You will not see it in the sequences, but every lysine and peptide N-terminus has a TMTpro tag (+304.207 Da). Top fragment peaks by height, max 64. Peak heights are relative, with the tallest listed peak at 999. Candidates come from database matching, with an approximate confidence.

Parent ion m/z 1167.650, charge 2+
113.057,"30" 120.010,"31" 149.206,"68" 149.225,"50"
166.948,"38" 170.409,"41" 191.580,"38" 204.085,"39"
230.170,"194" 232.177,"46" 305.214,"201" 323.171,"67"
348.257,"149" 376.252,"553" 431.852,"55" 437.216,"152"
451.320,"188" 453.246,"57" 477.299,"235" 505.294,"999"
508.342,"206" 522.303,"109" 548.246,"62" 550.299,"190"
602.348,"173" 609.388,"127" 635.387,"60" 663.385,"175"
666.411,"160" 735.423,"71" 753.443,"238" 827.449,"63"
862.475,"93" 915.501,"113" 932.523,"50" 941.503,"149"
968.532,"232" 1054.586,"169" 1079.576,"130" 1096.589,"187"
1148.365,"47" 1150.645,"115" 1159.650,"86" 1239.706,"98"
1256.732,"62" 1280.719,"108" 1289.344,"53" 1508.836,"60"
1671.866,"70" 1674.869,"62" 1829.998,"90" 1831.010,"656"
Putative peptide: AEPPQNLIAQSQSGTGK (99%)
Modified residues: only the fixed ones; Theoretical neutral mass: 2333.2836 Da; Bond coverage: 12 of 16; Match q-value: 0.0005; Measured neutral mass: 2333.285 Da; Residues the ladder does not order: P4-N6, I8-A9, S11-Q12
Explained peaks:
305.214 → intact tag
323.171 → int. PPQ
348.257 → a1
376.252 → b1
437.216 → int. PPQN
451.320 → y1
453.246 → int. PQNL
477.299 → a2
505.294 → b2
508.342 → y2
550.299 → int. PPQNL
602.348 → b3
609.388 → y3
663.385 → int. PPQNLI
666.411 → y4
753.443 → y5
915.501 → y15 2+
941.503 → b6
968.532 → y7
1054.586 → b7
1079.576 → y8-NH3
1096.589 → y8
1150.645 → b8-NH3
1280.719 → y10
1829.998 → y15

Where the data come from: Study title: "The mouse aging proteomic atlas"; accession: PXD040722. This one is from Mus musculus. Conditions of this sample: strain: C57BL/6J; genotype: wild type; mixed in run: ages 6, 15, 24 and 30 months. The protein sample was treated with trypsin for digestion. Mass spectrometer used: Orbitrap Fusion Lumos.